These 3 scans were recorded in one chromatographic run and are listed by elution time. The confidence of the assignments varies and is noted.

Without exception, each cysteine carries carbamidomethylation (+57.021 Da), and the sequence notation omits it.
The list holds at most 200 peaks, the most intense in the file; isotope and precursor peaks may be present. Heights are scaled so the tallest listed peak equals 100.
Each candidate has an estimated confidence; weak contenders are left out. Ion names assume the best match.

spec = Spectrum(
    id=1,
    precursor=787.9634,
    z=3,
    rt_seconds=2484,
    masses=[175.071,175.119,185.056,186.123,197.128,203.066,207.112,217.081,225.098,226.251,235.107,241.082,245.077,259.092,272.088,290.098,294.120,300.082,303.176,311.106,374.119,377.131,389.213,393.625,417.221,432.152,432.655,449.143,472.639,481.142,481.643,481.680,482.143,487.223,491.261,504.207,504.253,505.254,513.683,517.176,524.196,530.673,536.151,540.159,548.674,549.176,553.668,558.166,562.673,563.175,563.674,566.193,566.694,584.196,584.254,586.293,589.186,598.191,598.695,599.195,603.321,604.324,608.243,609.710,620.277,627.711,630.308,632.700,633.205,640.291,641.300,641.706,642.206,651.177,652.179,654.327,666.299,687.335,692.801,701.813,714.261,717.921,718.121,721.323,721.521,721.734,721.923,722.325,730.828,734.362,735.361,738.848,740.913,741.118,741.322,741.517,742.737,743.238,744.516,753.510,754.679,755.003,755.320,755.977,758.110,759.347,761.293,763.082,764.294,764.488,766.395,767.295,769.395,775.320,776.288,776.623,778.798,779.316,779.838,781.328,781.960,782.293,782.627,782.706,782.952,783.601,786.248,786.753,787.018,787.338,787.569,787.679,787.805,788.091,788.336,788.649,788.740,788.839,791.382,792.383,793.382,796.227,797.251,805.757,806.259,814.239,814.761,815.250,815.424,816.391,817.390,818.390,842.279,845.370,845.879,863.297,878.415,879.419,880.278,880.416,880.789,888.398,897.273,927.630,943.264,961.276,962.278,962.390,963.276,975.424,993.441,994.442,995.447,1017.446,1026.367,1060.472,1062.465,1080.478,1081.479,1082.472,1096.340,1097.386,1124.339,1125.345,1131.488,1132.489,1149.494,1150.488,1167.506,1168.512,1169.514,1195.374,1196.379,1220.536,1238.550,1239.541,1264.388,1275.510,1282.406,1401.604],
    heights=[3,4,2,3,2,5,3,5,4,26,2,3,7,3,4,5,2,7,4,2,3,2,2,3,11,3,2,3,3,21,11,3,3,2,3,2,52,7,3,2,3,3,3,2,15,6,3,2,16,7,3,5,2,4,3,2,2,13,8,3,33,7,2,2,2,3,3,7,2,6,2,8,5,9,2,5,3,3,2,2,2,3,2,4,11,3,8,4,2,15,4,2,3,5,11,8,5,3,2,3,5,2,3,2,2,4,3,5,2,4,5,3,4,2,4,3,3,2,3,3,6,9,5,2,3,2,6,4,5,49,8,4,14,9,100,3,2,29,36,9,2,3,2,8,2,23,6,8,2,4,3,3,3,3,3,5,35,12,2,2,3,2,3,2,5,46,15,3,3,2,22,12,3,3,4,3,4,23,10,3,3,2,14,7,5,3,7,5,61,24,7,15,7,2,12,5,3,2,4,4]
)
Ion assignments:
175.119	y_1
303.176	y_2
417.221	y_3
504.253	y_4
603.321	y_5
734.362	y_6
791.382	y_7
878.415	y_8
993.441	y_9
1080.478	y_10
1167.506	y_11
584.254	y_11++
1238.550	y_12
1401.604	y_13
225.098	b_2
536.151	b_5
651.177	b_6
814.239	b_7
961.276	b_8
481.142	b_8++
1124.339	b_9
562.673	b_9++
1195.374	b_10
598.191	b_10++
1282.406	b_11
641.706	b_11++
742.737	b_13++
786.248	b_14++
814.761	b_15++
880.278	b_16++
487.223	y_4-NH3
586.293	y_5-NH3
975.424	y_9-H2O
1062.465	y_10-H2O
1149.494	y_11-H2O
1220.536	y_12-H2O
294.120	b_3-H3PO4
796.227	b_7-H2O
863.297	b_8-H3PO4
897.273	b_8-CH4SO
943.264	b_8-H2O
432.152	b_8-H3PO4++
1026.367	b_9-H3PO4
513.683	b_9-H3PO4++
553.668	b_9-H2O++
589.186	b_10-H2O++
1264.388	b_11-H2O
632.700	b_11-H2O++
805.757	b_15-H2O++
1096.340	a_9
781.960	p-H2O+++
175.071	int. SS
185.056	int. SD-H2O
203.066	int. SD
207.112	int. YA-CO
235.107	int. YA
272.088	int. SSD-H2O
290.098	int. SSD
311.106	int. YM[Oxidation]
377.131	int. SSDS
432.655	b_8-H3PO4++ iso1
481.643	b_8++ iso1
482.143	b_8++ iso2
505.254	y_4 iso1
563.175	b_9++ iso1
563.674	b_9++ iso2
598.695	b_10++ iso1
599.195	b_10++ iso2
604.324	y_5 iso1
633.205	b_11-H2O++ iso1
642.206	b_11++ iso1
652.179	b_6 iso1
735.361	y_6 iso1
743.238	b_13++ iso1
782.293	p-H2O+++ iso1
782.627	p-H2O+++ iso2
786.753	b_14++ iso1
792.383	y_7 iso1
793.382	y_7 iso2
806.259	b_15-H2O++ iso1
815.250	b_7 iso1
879.419	y_8 iso1
880.416	y_8 iso2
962.278	b_8 iso1
963.276	b_8 iso2
994.442	y_9 iso1
995.447	y_9 iso2
1081.479	y_10 iso1
1125.345	b_9 iso1
1150.488	y_11-H2O iso1
1168.512	y_11 iso1
1169.514	y_11 iso2
1196.379	b_10 iso1
Suggested sequence: SHS[Phospho]GSDYM[Oxidation]YASSDSGMVSNQR (70%) or SHSGS[Phospho]DYM[Oxidation]YASSDSGMVSNQR (25%)
Observed mass: 2360.868 Da

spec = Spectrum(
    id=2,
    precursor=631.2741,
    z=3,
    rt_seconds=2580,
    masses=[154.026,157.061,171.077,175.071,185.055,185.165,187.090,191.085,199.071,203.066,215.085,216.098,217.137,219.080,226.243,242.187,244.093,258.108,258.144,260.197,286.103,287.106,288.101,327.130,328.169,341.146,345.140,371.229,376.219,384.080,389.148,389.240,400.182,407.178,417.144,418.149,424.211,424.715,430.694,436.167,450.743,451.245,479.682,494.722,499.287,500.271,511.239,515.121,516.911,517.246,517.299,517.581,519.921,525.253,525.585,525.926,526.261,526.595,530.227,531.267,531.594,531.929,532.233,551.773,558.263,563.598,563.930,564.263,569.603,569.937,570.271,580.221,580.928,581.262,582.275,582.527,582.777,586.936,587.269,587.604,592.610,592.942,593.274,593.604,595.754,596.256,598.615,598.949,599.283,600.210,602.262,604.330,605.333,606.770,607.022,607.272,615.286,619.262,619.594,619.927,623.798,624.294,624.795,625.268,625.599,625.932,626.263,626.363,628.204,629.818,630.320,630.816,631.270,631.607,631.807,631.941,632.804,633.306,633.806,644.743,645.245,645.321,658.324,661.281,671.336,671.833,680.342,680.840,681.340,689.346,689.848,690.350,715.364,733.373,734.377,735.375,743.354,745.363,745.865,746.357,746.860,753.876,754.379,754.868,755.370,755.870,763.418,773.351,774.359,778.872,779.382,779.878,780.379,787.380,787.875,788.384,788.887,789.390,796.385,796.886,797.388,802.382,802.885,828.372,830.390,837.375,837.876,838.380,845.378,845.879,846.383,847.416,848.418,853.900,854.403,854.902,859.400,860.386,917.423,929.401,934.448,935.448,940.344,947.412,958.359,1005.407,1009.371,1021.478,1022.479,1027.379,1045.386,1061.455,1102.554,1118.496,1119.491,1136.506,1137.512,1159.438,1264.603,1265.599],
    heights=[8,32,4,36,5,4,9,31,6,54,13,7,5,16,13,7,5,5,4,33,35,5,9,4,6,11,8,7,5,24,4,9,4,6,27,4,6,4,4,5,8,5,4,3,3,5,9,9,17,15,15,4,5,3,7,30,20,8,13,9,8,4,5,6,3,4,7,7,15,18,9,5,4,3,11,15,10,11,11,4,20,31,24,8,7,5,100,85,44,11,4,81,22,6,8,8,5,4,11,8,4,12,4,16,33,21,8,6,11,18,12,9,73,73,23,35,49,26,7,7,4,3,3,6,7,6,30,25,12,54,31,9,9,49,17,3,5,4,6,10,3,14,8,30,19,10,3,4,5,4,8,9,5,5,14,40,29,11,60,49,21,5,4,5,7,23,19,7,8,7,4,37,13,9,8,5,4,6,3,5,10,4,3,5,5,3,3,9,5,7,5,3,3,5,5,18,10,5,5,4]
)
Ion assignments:
260.197	y_2
389.240	y_3
517.299	y_4
604.330	y_5
733.373	y_6
847.416	y_7
424.211	y_7++
934.448	y_8
1021.478	y_9
511.239	y_9++
1136.506	y_10
1264.603	y_11
689.346	y_12++
754.868	y_13++
845.378	y_14++
602.262	y_15+++
203.066	b_2
384.080	b_3
515.121	b_4
628.204	b_5
436.167	b_7++
958.359	b_8
479.682	b_8++
1045.386	b_9
1159.438	b_10
580.221	b_10++
644.743	b_11++
242.187	y_2-H2O
371.229	y_3-H2O
499.287	y_4-H2O
500.271	y_4-NH3
715.364	y_6-H2O
830.390	y_7-NH3
917.423	y_8-NH3
1118.496	y_10-H2O
623.798	y_11-H2O++
624.294	y_11-NH3++
680.342	y_12-H2O++
745.865	y_13-H2O++
746.357	y_13-NH3++
796.385	y_14-H3PO4++
853.900	y_15-H3PO4++
185.055	b_2-H2O
286.103	b_3-H3PO4
417.144	b_4-H3PO4
530.227	b_5-H3PO4
658.324	b_6-H3PO4
773.351	b_7-H3PO4
860.386	b_8-H3PO4
940.344	b_8-H2O
430.694	b_8-H3PO4++
947.412	b_9-H3PO4
1027.379	b_9-H2O
1061.455	b_10-H3PO4
595.754	b_11-H3PO4++
175.071	a_2
600.210	a_5
598.615	p-H3PO4+++
625.268	p-H2O+++
625.599	p-NH3+++
631.270	p+++
216.098	int. SQ
244.093	int. NE
258.108	int. QE
327.130	int. ESQ-H2O
345.140	int. ESQ
287.106	b_3-H3PO4 iso1
418.149	b_4-H3PO4 iso1
424.715	y_7++ iso1
596.256	b_11-H3PO4++ iso1
598.949	p-H3PO4+++ iso1
599.283	p-H3PO4+++ iso2
605.333	y_5 iso1
624.795	y_11-NH3++ iso1
625.932	p-NH3+++ iso1
626.263	p-NH3+++ iso2
631.607	p+++ iso1
631.941	p+++ iso2
645.245	b_11++ iso1
680.840	y_12-H2O++ iso1
681.340	y_12-H2O++ iso2
689.848	y_12++ iso1
690.350	y_12++ iso2
734.377	y_6 iso1
735.375	y_6 iso2
746.860	y_13-NH3++ iso1
755.370	y_13++ iso1
755.870	y_13++ iso2
796.886	y_14-H3PO4++ iso1
797.388	y_14-H3PO4++ iso2
845.879	y_14++ iso1
846.383	y_14++ iso2
848.418	y_7 iso1
854.403	y_15-H3PO4++ iso1
854.902	y_15-H3PO4++ iso2
935.448	y_8 iso1
1022.479	y_9 iso1
1119.491	y_10-H2O iso1
1137.512	y_10 iso1
1265.599	y_11 iso1
Suggested sequence: SDT[Phospho]MIKDSSNESQEIK (95%)
Monoisotopic mass: 1890.7918 Da; Backbone bonds with an ion: 14 of 15; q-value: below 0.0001; Observed mass: 1890.800 Da; Residues the ladder does not order: I15-K16

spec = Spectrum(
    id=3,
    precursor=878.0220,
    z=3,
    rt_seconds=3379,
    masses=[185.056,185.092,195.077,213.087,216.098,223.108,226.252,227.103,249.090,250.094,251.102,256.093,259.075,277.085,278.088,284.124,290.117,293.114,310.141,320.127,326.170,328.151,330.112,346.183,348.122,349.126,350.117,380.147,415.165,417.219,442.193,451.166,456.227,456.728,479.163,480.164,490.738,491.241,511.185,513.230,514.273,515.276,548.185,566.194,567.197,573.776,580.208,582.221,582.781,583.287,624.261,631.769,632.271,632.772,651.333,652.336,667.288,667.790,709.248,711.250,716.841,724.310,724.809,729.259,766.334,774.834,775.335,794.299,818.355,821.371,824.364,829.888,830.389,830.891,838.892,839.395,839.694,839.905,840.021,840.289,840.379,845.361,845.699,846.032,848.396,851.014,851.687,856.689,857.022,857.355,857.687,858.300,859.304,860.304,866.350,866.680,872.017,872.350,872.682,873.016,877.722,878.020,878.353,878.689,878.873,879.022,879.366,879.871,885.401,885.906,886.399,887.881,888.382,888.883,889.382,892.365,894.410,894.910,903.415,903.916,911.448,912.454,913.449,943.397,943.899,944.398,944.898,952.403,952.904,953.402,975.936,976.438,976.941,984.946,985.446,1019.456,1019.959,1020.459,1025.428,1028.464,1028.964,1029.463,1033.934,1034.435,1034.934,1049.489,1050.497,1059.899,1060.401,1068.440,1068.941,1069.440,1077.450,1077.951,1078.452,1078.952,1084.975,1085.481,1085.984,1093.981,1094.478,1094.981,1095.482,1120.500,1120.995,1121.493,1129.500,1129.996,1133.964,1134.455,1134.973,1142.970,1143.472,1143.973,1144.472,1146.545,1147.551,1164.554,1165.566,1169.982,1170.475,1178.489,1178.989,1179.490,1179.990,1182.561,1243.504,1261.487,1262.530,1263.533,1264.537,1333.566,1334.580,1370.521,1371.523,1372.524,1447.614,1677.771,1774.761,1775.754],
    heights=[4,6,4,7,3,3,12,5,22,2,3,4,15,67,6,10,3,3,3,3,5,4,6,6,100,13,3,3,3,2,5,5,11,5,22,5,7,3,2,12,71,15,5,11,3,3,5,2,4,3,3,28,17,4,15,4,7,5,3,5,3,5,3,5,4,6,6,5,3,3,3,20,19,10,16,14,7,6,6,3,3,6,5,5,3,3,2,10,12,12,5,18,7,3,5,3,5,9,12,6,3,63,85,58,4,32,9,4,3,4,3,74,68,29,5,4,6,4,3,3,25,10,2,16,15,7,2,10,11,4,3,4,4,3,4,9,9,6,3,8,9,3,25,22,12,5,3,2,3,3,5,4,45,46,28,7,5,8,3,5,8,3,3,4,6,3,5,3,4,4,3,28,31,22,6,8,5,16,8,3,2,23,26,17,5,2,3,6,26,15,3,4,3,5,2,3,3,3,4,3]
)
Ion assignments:
346.183	y_3
417.219	y_4
514.273	y_5
651.333	y_6
326.170	y_6++
911.448	y_8
456.227	y_8++
1262.530	y_11
631.769	y_11++
1333.566	y_12
667.288	y_12++
1447.614	y_13
724.310	y_13++
774.834	y_14++
1774.761	y_16
887.881	y_16++
952.403	y_17++
1033.934	y_18++
1077.450	y_19++
1142.970	y_20++
1178.489	y_21++
277.085	b_2
348.122	b_3
479.163	b_4
566.194	b_5
729.259	b_6
858.300	b_7
1370.521	b_12
1059.899	b_18++
490.738	y_9-H3PO4++
1164.554	y_11-H3PO4
582.781	y_11-H3PO4++
838.892	y_16-H3PO4++
903.415	y_17-H3PO4++
943.397	y_17-H2O++
984.946	y_18-H3PO4++
1025.428	y_18-NH3++
1028.464	y_19-H3PO4++
1068.440	y_19-H2O++
1068.941	y_19-NH3++
1093.981	y_20-H3PO4++
1133.964	y_20-H2O++
1129.500	y_21-H3PO4++
1169.982	y_21-NH3++
213.087	b_2-CH4SO
259.075	b_2-H2O
284.124	b_3-CH4SO
330.112	b_3-H2O
415.165	b_4-CH4SO
548.185	b_5-H2O
711.250	b_6-H2O
794.299	b_7-CH4SO
840.289	b_7-H2O
249.090	a_2
320.127	a_3
451.166	a_4
845.361	p-H3PO4+++
856.689	p-CH4SO+++
872.017	p-H2O+++
878.020	p+++
185.092	int. PS
216.098	int. TN
223.108	int. SY-CO
227.103	int. EP
251.102	int. SY
290.117	int. AMS
293.114	int. YE
310.141	int. PET-H2O
328.151	int. PET
380.147	int. SYE
442.193	int. PETN
511.185	int. MSYE
513.230	int. PETNA
250.094	a_2 iso1
278.088	b_2 iso1
349.126	b_3 iso1
456.728	y_8++ iso1
480.164	b_4 iso1
491.241	y_9-H3PO4++ iso1
515.276	y_5 iso1
567.197	b_5 iso1
583.287	y_11-H3PO4++ iso1
632.271	y_11++ iso1
632.772	y_11++ iso2
652.336	y_6 iso1
667.790	y_12++ iso1
724.809	y_13++ iso1
775.335	y_14++ iso1
839.395	y_16-H3PO4++ iso1
845.699	p-H3PO4+++ iso1
846.032	p-H3PO4+++ iso2
857.022	p-CH4SO+++ iso1
857.355	p-CH4SO+++ iso2
857.687	p-CH4SO+++ iso3
859.304	b_7 iso1
860.304	b_7 iso2
872.350	p-H2O+++ iso1
872.682	p-H2O+++ iso2
873.016	p-H2O+++ iso3
878.353	p+++ iso1
878.689	p+++ iso2
879.022	p+++ iso3
888.382	y_16++ iso1
888.883	y_16++ iso2
889.382	y_16++ iso3
903.916	y_17-H3PO4++ iso1
912.454	y_8 iso1
943.899	y_17-H2O++ iso1
944.398	y_17-H2O++ iso2
944.898	y_17-H2O++ iso3
952.904	y_17++ iso1
953.402	y_17++ iso2
985.446	y_18-H3PO4++ iso1
1028.964	y_19-H3PO4++ iso1
1029.463	y_19-H3PO4++ iso2
1034.435	y_18++ iso1
1034.934	y_18++ iso2
1060.401	b_18++ iso1
1069.440	y_19-NH3++ iso1
1077.951	y_19++ iso1
1078.452	y_19++ iso2
1078.952	y_19++ iso3
1094.478	y_20-H3PO4++ iso1
1094.981	y_20-H3PO4++ iso2
1095.482	y_20-H3PO4++ iso3
1129.996	y_21-H3PO4++ iso1
1143.472	y_20++ iso1
1143.973	y_20++ iso2
1144.472	y_20++ iso3
1165.566	y_11-H3PO4 iso1
1170.475	y_21-NH3++ iso1
1178.989	y_21++ iso1
1179.490	y_21++ iso2
1179.990	y_21++ iso3
1263.533	y_11 iso1
1264.537	y_11 iso2
1334.580	y_12 iso1
1371.523	b_12 iso1
1372.524	b_12 iso2
1775.754	y_16 iso1
Suggested sequence: M[Oxidation]EAMSYEPETNAPSS[Phospho]PYHPAGNR (95%)
Monoisotopic mass: 2631.0407 Da; Backbone bonds with an ion: 15 of 22; Observed mass: 2631.044 Da; Residues the ladder does not order: M1-E2, P8-E9, P13-S15, P16-Y17, G21-R23

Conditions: The sample is from Arabidopsis thaliana. The study tracks how the Arabidopsis phosphoproteome responds to abscisic acid over time in shoots and roots. Two-week-old wild-type Col-0 seedlings were treated with 50 µM ABA for 0, 15, 30 and 90 min, with three independent biological replicates per condition. Recorded for this sample: strain: Col-0; genotype: wild type; material: root; treatment: abscisic acid (ABA); dose: 50 µM; time: 0 min; extract: phosphopeptide enrichment (HAMMOC). Proteins were digested with trypsin. These are HCD spectra acquired on Q Exactive.